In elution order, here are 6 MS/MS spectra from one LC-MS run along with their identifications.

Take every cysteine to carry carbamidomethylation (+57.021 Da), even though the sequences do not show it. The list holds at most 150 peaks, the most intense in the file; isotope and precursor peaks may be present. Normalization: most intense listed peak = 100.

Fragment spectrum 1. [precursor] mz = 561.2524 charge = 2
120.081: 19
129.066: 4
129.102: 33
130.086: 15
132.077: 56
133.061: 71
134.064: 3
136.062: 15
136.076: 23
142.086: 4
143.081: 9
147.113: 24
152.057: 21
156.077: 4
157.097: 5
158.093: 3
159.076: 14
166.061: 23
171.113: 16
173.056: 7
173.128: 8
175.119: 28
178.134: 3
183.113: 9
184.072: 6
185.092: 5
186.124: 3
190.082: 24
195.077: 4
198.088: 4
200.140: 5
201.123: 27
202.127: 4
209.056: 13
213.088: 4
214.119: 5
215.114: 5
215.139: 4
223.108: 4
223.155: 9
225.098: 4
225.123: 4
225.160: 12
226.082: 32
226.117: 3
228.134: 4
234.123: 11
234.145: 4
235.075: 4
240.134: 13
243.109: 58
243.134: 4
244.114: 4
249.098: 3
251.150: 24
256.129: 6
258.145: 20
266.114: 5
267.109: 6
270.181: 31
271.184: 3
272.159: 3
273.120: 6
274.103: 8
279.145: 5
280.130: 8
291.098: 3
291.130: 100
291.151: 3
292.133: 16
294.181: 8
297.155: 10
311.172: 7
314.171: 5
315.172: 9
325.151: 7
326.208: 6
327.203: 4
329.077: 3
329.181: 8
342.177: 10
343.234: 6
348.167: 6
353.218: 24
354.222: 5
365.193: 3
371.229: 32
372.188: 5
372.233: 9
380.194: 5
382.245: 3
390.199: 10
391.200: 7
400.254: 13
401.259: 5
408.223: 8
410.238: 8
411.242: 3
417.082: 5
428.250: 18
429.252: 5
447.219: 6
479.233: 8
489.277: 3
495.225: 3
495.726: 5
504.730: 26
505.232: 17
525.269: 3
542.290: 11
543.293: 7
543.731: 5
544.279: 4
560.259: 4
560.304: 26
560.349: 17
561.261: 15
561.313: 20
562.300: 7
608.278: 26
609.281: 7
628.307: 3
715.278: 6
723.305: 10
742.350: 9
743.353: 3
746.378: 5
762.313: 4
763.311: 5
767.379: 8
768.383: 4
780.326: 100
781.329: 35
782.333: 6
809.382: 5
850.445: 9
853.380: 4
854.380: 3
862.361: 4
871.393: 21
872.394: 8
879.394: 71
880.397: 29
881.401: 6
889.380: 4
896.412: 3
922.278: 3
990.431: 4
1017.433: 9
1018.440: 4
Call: NQVGDENW(kyn)R
Confidence in the match: strong
Alternatives: nothing close
Monoisotopic mass: 1120.4897 Da
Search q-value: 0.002
Peak annotations: 175.119 [y1] | 365.193 [y2] | 479.233 [y3] | 608.278 [y4] | 723.305 [y5] | 780.326 [y6] | 879.394 [y7] | 243.109 [b2] | 342.177 [b3] | 158.093 [y1-NH3] | 348.167 [y2-NH3] | 762.313 [y6-H2O] | 862.361 [y7-NH3] | 990.431 [y8-NH3] | 495.225 [y8-H2O++] | 225.098 [b2-H2O] | 226.082 [b2-NH3] | 325.151 [b3-NH3] | 215.114 [a2] | 244.114 [b2 M+1] | 609.281 [y4 M+1] | 781.329 [y6 M+1] | 782.333 [y6 M+2] | 880.397 [y7 M+1] | 881.401 [y7 M+2]

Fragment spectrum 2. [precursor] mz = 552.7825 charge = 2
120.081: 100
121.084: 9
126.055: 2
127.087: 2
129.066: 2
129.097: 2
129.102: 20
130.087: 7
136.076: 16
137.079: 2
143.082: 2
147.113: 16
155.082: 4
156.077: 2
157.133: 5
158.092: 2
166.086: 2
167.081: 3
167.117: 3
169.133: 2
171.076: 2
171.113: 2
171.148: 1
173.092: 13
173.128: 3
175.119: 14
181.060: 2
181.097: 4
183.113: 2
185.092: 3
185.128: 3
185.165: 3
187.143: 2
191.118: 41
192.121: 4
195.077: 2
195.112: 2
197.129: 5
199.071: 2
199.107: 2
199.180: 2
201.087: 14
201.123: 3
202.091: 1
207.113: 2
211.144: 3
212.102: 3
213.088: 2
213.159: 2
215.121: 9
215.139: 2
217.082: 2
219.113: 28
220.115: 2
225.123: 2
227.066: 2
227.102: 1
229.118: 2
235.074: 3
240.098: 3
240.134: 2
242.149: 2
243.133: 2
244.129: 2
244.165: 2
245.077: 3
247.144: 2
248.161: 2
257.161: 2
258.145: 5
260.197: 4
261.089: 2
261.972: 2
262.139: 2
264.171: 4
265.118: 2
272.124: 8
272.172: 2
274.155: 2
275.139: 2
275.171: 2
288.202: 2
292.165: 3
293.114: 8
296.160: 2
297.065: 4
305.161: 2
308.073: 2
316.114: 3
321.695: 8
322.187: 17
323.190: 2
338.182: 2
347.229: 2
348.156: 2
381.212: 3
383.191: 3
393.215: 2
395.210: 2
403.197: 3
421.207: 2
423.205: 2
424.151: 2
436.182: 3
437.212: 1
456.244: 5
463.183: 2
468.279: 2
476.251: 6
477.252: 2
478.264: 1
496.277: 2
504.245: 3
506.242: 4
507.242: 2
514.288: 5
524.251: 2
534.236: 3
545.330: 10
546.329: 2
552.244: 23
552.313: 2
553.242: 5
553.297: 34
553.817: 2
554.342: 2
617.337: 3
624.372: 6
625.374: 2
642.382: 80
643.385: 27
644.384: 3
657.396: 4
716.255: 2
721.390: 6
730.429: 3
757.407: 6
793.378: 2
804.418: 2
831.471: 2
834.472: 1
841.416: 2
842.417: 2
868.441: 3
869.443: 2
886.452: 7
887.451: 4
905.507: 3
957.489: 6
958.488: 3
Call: FAEDPPTSLK
Confidence in the match: very strong
Alternatives: nothing close
Monoisotopic mass: 1103.5499 Da
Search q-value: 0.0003
Peak annotations: 147.113 [y1] | 260.197 [y2] | 347.229 [y3] | 545.330 [y5] | 642.382 [y6] | 321.695 [y6++] | 757.407 [y7] | 886.452 [y8] | 957.489 [y9] | 219.113 [b2] | 348.156 [b3] | 463.183 [b4] | 129.102 [y1-H2O] | 130.087 [y1-NH3] | 624.372 [y6-H2O] | 868.441 [y8-H2O] | 191.118 [a2] | 167.117 [int PP-CO] | 171.113 [int PT-CO] | 173.092 [int AE-CO] | 173.128 [int SL-CO] | 181.097 [int PT-H2O] | 183.113 [int SL-H2O] | 185.092 [int DP-CO] | 195.112 [int PP] | 199.107 [int PT] | 201.087 [int AE] | 201.123 [int SL] | 213.088 [int DP] | 217.082 [int ED-CO] | 227.066 [int ED-H2O] | 245.077 [int ED] | 296.160 [int PPT] | 316.114 [int AED] | 383.191 [int PPTS] | 496.277 [int PPTSL] | 120.081 [imm(F)] | 121.084 [imm(F) M+1] | 192.121 [a2 M+1] | 202.091 [int AE M+1] | 220.115 [b2 M+1] | 546.329 [y5 M+1] | 625.374 [y6-H2O M+1] | 643.385 [y6 M+1] | 644.384 [y6 M+2] | 869.443 [y8-H2O M+1] | 887.451 [y8 M+1] | 958.488 [y9 M+1]

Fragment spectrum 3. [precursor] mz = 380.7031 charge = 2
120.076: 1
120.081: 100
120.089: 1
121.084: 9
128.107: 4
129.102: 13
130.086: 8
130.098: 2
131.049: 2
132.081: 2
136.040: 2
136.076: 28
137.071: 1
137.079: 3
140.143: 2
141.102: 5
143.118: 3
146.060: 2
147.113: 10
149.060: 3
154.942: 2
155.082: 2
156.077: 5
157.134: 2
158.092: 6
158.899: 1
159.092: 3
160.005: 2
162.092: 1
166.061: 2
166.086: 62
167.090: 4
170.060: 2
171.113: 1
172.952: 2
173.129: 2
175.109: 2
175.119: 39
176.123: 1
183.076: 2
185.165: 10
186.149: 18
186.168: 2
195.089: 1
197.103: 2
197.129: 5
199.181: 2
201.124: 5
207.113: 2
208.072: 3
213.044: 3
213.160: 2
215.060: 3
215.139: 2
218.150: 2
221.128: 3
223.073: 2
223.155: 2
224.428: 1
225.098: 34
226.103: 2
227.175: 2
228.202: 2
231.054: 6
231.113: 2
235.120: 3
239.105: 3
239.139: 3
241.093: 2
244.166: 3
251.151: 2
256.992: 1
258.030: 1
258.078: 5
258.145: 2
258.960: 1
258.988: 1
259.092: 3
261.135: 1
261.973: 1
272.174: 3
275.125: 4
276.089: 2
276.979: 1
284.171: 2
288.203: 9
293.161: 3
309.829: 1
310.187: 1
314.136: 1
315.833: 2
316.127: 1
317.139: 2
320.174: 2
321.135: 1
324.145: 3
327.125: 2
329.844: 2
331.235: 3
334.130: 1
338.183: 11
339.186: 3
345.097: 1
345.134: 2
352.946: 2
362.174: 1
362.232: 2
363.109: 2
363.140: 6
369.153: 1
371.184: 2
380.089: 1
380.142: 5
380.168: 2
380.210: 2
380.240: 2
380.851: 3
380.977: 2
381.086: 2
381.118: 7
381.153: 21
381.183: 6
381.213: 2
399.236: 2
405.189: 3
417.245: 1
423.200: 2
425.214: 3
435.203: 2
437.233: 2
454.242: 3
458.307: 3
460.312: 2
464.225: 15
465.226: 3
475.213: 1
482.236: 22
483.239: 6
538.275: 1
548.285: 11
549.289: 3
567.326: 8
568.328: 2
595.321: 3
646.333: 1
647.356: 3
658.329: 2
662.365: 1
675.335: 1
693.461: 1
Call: SHISGIF
Confidence in the match: strong
Alternatives: nothing close
Monoisotopic mass: 759.3915 Da
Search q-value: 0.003
Peak annotations: 166.086 [y1] | 225.098 [b2] | 338.183 [b3] | 425.214 [b4] | 482.236 [b5] | 595.321 [b6] | 320.174 [b3-H2O] | 464.225 [b5-H2O] | 197.103 [a2] | 310.187 [a3] | 454.242 [a5] | 567.326 [a6] | 143.118 [int GI-CO] | 171.113 [int GI] | 173.129 [int IS-CO] | 201.124 [int IS] | 223.155 [int HI-CO] | 251.151 [int HI] | 258.145 [int ISG] | 120.081 [imm(F)] | 121.084 [imm(F) M+1] | 167.090 [y1 M+1] | 226.103 [b2 M+1] | 339.186 [b3 M+1] | 465.226 [b5-H2O M+1] | 483.239 [b5 M+1] | 568.328 [a6 M+1]

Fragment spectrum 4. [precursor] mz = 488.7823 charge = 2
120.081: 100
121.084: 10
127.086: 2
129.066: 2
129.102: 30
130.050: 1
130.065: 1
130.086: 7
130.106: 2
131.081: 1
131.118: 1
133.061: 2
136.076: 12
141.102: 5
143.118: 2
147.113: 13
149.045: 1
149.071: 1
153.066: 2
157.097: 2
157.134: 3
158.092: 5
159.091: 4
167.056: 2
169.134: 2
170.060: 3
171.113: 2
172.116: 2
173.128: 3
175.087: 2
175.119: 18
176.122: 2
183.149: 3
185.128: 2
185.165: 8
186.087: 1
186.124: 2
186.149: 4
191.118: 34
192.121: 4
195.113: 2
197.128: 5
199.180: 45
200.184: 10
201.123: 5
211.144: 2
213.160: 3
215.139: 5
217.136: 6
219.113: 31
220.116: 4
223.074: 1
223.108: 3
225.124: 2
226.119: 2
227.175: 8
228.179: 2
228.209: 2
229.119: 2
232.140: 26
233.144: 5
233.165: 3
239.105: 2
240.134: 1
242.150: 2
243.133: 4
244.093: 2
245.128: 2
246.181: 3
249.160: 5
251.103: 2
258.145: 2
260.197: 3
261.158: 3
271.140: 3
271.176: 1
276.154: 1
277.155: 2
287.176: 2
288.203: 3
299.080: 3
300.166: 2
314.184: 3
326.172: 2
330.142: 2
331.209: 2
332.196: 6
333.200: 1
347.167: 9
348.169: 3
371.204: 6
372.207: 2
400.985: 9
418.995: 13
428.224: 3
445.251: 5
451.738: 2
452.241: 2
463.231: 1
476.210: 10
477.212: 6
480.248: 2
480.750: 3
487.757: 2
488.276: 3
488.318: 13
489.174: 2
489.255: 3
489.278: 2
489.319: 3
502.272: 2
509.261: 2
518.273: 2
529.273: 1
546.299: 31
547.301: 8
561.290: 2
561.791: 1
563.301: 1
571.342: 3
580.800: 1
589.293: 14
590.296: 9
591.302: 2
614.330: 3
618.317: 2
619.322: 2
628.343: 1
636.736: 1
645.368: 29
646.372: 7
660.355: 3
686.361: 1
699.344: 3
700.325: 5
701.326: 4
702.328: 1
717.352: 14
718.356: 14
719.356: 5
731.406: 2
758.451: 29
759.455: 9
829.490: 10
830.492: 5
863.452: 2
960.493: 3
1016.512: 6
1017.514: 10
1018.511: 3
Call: FALVTNGVR
Confidence in the match: very strong
Alternatives: nothing close
Monoisotopic mass: 975.5502 Da
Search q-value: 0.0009
Peak annotations: 175.119 [y1] | 331.209 [y3] | 445.251 [y4] | 546.299 [y5] | 645.368 [y6] | 758.451 [y7] | 829.490 [y8] | 219.113 [b2] | 332.196 [b3] | 158.092 [y1-NH3] | 428.224 [y4-NH3] | 529.273 [y5-NH3] | 314.184 [b3-H2O] | 628.343 [b6-H2O] | 191.118 [a2] | 129.102 [int GV-CO] | 157.097 [int GV] | 157.134 [int AL-CO] | 173.128 [int VT-CO] | 185.128 [int AL] | 185.165 [int LV-CO] | 201.123 [int VT] | 213.160 [int LV] | 271.140 [int NGV] | 120.081 [imm(F)] | 121.084 [imm(F) M+1] | 176.122 [y1 M+1] | 192.121 [a2 M+1] | 220.116 [b2 M+1] | 333.200 [b3 M+1] | 547.301 [y5 M+1] | 646.372 [y6 M+1] | 759.455 [y7 M+1] | 830.492 [y8 M+1]

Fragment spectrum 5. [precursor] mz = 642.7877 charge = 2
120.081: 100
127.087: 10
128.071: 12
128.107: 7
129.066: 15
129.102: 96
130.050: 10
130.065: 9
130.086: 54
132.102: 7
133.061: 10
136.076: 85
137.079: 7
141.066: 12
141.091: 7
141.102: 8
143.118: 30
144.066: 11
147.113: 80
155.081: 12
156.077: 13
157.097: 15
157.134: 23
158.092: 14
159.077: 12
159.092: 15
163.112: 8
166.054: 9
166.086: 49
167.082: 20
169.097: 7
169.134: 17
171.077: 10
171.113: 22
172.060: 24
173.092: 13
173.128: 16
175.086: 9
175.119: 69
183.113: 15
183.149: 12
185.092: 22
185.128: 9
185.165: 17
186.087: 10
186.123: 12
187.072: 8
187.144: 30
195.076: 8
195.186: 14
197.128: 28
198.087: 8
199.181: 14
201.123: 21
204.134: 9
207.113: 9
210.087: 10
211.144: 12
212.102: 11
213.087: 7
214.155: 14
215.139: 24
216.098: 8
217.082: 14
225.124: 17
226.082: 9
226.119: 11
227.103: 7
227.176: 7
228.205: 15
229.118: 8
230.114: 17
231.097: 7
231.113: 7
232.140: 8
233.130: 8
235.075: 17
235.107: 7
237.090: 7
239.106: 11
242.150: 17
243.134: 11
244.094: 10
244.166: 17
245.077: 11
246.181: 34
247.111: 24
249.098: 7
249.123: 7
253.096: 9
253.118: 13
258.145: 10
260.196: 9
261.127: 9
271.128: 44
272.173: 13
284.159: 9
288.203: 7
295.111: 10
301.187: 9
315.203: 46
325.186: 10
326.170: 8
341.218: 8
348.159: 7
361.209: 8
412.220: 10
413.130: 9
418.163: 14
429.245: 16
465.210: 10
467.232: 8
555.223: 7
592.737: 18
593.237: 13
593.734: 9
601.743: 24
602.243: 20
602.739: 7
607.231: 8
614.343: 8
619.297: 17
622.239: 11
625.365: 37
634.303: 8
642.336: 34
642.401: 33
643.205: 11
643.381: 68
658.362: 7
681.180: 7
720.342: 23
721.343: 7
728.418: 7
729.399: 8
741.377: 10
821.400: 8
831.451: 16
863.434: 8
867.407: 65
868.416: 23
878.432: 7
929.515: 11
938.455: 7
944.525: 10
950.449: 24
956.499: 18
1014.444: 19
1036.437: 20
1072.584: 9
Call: (ac)-EVM(ox)FTEEDVK
Confidence in the match: strong
Alternatives: nothing close
Monoisotopic mass: 1283.5591 Da
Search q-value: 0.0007
Peak annotations: 147.113 [y1] | 246.181 [y2] | 361.209 [y3] | 619.297 [y5] | 720.342 [y6] | 867.407 [y7] | 1014.444 [y8] | 172.060 [b1] | 271.128 [b2] | 418.163 [b3] | 129.102 [y1-H2O] | 130.086 [y1-NH3] | 950.449 [y8-CH4SO] | 253.118 [b2-H2O] | 144.066 [a1] | 243.134 [a2] | 120.081 [imm(F)] | 721.343 [y6 M+1] | 868.416 [y7 M+1]

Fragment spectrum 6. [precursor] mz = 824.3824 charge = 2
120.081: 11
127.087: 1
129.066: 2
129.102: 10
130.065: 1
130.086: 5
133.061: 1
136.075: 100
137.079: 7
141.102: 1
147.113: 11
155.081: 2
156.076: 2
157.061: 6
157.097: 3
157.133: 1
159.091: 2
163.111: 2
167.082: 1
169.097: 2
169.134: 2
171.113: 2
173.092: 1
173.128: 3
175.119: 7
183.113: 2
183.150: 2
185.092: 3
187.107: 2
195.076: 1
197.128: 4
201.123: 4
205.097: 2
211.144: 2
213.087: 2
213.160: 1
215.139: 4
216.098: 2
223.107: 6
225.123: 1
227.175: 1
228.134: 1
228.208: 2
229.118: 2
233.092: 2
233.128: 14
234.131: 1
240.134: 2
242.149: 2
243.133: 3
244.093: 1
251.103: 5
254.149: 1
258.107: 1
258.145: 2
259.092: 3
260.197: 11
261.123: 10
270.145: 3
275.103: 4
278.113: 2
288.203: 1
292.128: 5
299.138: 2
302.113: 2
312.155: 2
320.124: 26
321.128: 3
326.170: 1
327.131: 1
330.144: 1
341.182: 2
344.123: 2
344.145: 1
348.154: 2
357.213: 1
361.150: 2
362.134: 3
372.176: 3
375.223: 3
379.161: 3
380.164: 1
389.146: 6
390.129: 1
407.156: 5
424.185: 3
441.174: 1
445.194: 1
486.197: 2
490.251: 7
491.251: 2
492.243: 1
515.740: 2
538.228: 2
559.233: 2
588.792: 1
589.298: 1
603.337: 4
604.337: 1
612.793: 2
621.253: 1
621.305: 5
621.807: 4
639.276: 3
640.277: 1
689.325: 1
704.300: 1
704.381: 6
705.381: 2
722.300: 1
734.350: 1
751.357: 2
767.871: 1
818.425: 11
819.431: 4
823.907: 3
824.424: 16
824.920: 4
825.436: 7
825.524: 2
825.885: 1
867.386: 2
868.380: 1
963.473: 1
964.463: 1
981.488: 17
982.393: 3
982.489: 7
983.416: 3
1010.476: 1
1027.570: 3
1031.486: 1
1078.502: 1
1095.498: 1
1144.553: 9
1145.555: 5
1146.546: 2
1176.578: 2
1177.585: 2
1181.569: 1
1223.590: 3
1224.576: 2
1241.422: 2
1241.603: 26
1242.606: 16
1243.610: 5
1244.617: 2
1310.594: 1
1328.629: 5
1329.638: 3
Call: (ac)-NYSPYYNTIDDLK
Confidence in the match: strong
Alternatives: nothing close
Monoisotopic mass: 1646.7464 Da
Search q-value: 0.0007
Peak annotations: 147.113 [y1] | 260.197 [y2] | 375.223 [y3] | 490.251 [y4] | 603.337 [y5] | 704.381 [y6] | 818.425 [y7] | 981.488 [y8] | 1144.553 [y9] | 1241.603 [y10] | 621.305 [y10++] | 1328.629 [y11] | 157.061 [b1] | 320.124 [b2] | 407.156 [b3] | 129.102 [y1-H2O] | 130.086 [y1-NH3] | 357.213 [y3-H2O] | 963.473 [y8-H2O] | 964.463 [y8-NH3] | 1223.590 [y10-H2O] | 1224.576 [y10-NH3] | 612.793 [y10-NH3++] | 302.113 [b2-H2O] | 389.146 [b3-H2O] | 390.129 [b3-NH3] | 486.197 [b4-H2O] | 129.066 [a1] | 292.128 [a2] | 379.161 [a3] | 157.097 [int SP-CO] | 167.082 [int SP-H2O] | 185.092 [int SP] | 197.128 [int TI-H2O] | 201.123 [int ID-CO] | 215.139 [int TI] | 216.098 [int NT] | 223.107 [int YS-CO] | 229.118 [int ID] | 233.092 [int YS-H2O] | 233.128 [int PY-CO] | 251.103 [int YS] | 261.123 [int PY] | 278.113 [int YN] | 299.138 [int YY-CO] | 327.131 [int YY] | 330.144 [int YSP-H2O] | 344.145 [int IDD] | 348.154 [int YSP] | 424.185 [int PYY] | 441.174 [int YYN] | 445.194 [int TIDD] | 492.243 [int YNTI] | 538.228 [int PYYN] | 639.276 [int PYYNT] | 136.075 [imm(Y)] | 137.079 [imm(Y) M+1] | 234.131 [int PY-CO M+1] | 321.128 [b2 M+1] | 380.164 [a3 M+1] | 491.251 [y4 M+1] | 604.337 [y5 M+1] | 621.807 [y10++ M+1] | 640.277 [int PYYNT M+1] | 705.381 [y6 M+1] | 819.431 [y7 M+1] | 982.489 [y8 M+1] | 1145.555 [y9 M+1] | 1242.606 [y10 M+1] | 1243.610 [y10 M+2] | 1244.617 [y10 M+3] | 1329.638 [y11 M+1]

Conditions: The sample is from Homo sapiens. The study asks how acute myeloid leukemia cells become resistant to venetoclax and gilteritinib, with RAS pathway stimulation as the suspected cause. Kinome profiling by multiplexed kinase inhibitor bead enrichment compared MOLM-14 cells with wild type or G12C-mutant NRAS, either treatment-naive or venetoclax resistant. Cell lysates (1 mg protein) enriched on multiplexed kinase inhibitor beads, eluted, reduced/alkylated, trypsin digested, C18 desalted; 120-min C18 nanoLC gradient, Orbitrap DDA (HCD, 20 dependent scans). Sample details: strain: MOLM-14; material: cells; genotype: NRAS G12C; extract: multiplexed kinase inhibitor bead enrichment. Proteolysis: trypsin. Instrument: Q Exactive HF (fragmentation by HCD).